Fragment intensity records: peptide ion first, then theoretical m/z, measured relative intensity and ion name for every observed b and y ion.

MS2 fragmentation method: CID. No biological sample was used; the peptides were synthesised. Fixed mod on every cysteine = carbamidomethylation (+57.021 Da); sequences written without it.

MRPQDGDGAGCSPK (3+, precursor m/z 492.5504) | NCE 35
147.113	1	y1
166.102	1	y3++
193.104	1	b3++
244.166	3	y2
246.118	1	y4++
257.134	1	b4++
274.628	4	y5++
288.149	11	b2
310.147	4	y6++
314.647	3	b5++
331.198	5	y3
338.658	16	y7++
343.158	7	b6++
385.202	1	b3
396.171	5	y8++
400.671	22	b7++
424.682	3	y9++
429.182	1	b8++
464.701	54	b9++
482.195	3	y10++
491.228	1	y4
513.260	6	b4
546.225	1	y11++
548.250	100	y5
573.227	3	b11++
594.751	9	y12++
616.743	3	b12++
619.287	10	y6
628.287	4	b5
665.269	3	b13++
676.308	13	y7
685.309	4	b6
791.335	3	y8
800.336	9	b7
848.357	1	y9
857.357	2	b8
928.394	1	b9
963.384	1	y10
985.416	1	b10

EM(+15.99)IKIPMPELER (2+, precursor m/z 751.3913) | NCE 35
277.085	3	b2
304.162	4	y2
390.169	9	b3
417.246	9	y3
430.224	1	b7++
436.221	5	y7++
518.264	7	b4
546.288	6	y4
556.810	4	y9++
599.814	4	b10++
613.352	75	y10++
631.348	28	b5
643.341	26	y5
664.335	11	b11++
686.870	40	y11++
728.401	25	b6
774.381	3	y6
859.442	7	b7
871.434	100	y7
956.494	4	b8
984.518	21	y8
1085.537	4	b9
1112.613	7	y9
1198.621	3	b10
1225.697	7	y10
1327.664	9	b11
1372.733	1	y11

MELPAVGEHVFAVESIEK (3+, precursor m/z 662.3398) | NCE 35
195.123	1	y3++
261.090	15	b2
276.155	1	y2
303.161	1	y5++
374.174	10	b3
388.213	1	y7++
389.239	1	y3
471.227	1	b4
476.271	2	y4
482.731	1	b9++
511.282	2	y9++
532.266	3	b10++
542.264	1	b5
605.314	8	y5
605.800	8	b11++
641.318	6	b12++
641.333	6	b6
644.333	16	y11++
672.843	2	y12++
698.354	1	b7
704.383	2	y6
722.378	2	y13++
755.374	1	b14++
757.896	3	y14++
775.420	2	y7
806.422	100	y15++
827.397	1	b8
855.432	1	b16++
862.965	54	y16++
922.488	4	y8
927.486	18	y17++
1021.556	1	y9
1063.524	1	b10
1158.615	1	y10
1210.593	1	b11
1281.630	1	b12
1287.658	1	y11
1344.679	1	y12
1514.785	1	y14

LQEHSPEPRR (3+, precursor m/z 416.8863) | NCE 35
166.114	1	y2++
175.119	14	y1
214.640	48	y3++
242.150	14	b2
279.161	2	y4++
298.145	3	b5++
371.193	17	b3
371.204	17	y6++
411.193	94	b7++
428.273	8	y3
439.733	31	y7++
459.719	4	b8++
504.254	100	y8++
508.251	4	b4
537.770	6	b9++
568.284	21	y9++
595.283	4	b5
654.368	3	y5
692.336	2	b6
741.400	1	y6
821.379	15	b7
878.459	1	y7
1074.533	1	b9

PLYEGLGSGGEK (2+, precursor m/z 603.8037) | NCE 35
211.144	15	b2
276.155	1	y2
324.172	1	y7++
333.177	1	y3
374.207	12	b3
390.198	5	y4
417.204	1	y9++
477.230	6	y5
503.250	20	b4
534.252	28	y6
555.277	3	y11++
560.271	6	b5
647.336	8	y7
673.356	12	b6
704.357	47	y8
730.377	2	b7
817.409	1	b8
833.400	34	y9
874.430	1	b9
931.452	1	b10
996.463	100	y10
1060.495	4	b11
1109.547	9	y11

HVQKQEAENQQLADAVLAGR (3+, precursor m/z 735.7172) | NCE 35
232.140	4	y2
237.135	7	b2
258.169	2	y5++
303.178	12	y3
311.177	1	b5++
351.201	1	y7++
365.193	6	b3
375.698	1	b6++
411.217	2	b7++
416.262	25	y4
443.261	2	y9++
475.738	9	b8++
493.288	4	b4
507.291	2	y10++
515.330	23	y5
532.760	9	b9++
571.320	10	y11++
586.367	34	y6
596.789	16	b10++
621.347	24	b5
628.341	6	y12++
660.818	46	b11++
692.863	6	y13++
701.394	63	y7
717.360	51	b12++
728.381	1	y14++
750.389	8	b6
752.879	13	b13++
772.431	100	y8
810.392	32	b14++
821.426	9	b7
845.911	14	b15++
885.515	68	y9
895.445	27	b16++
920.979	5	y17++
950.469	13	b8
951.987	20	b17++
985.008	31	y18++
987.506	16	b18++
1013.574	32	y10
1034.543	14	y19++
1064.512	8	b9
1141.632	6	y11
1192.571	4	b10
1255.675	5	y12
1320.629	1	b11
1384.718	1	y13
1433.713	1	b12
1455.755	1	y14
1504.750	1	b13
1712.856	1	y16

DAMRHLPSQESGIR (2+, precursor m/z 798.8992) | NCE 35
288.203	1	y2
318.112	1	b3
345.224	1	y3
411.208	1	b7++
432.257	12	y4
437.225	1	y8++
474.213	6	b4
493.767	1	y9++
518.753	1	b9++
561.299	1	y5
562.296	1	y10++
583.275	1	b10++
611.272	2	b5
626.791	1	b11++
640.347	2	y11++
655.301	3	b12++
689.358	2	y6
705.867	3	y12++
711.843	3	b13++
724.356	11	b6
741.386	100	y13++
776.390	3	y7
821.409	1	b7
873.442	25	y8
908.441	1	b8
986.527	7	y9
1036.499	2	b9
1123.585	17	y10
1165.542	11	b10
1252.574	1	b11
1279.687	1	y11
1309.595	1	b12
1410.727	1	y12
1422.679	4	b13

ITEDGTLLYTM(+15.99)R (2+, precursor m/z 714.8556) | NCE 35
215.139	3	b2
322.154	5	y2
344.182	1	b3
423.202	37	y3
457.244	1	y7++
459.209	9	b4
485.755	1	y8++
516.230	3	b5
543.268	1	y9++
586.265	100	y4
607.790	16	y10++
617.278	8	b6
658.314	12	y11++
699.349	74	y5
730.362	11	b7
812.433	36	y6
843.446	21	b8
913.481	10	y7
970.503	25	y8
1006.509	12	b9
1085.530	17	y9
1107.557	2	b10
1214.572	16	y10
1254.592	2	b11
1315.620	2	y11

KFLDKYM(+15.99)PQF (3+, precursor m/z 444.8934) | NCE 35
166.086	18	y1
195.131	1	b3++
276.171	1	b2
294.145	1	y2
389.255	1	b3
391.198	15	y3
398.224	2	b6++
471.741	60	b7++
472.713	33	y7++
504.282	1	b4
520.268	2	b8++
529.255	4	y8++
538.233	1	y4
584.297	100	b9++
602.789	1	y9++
632.377	1	b5
701.296	1	y5
829.391	1	y6
942.475	1	b7
944.418	1	y7
1039.528	1	b8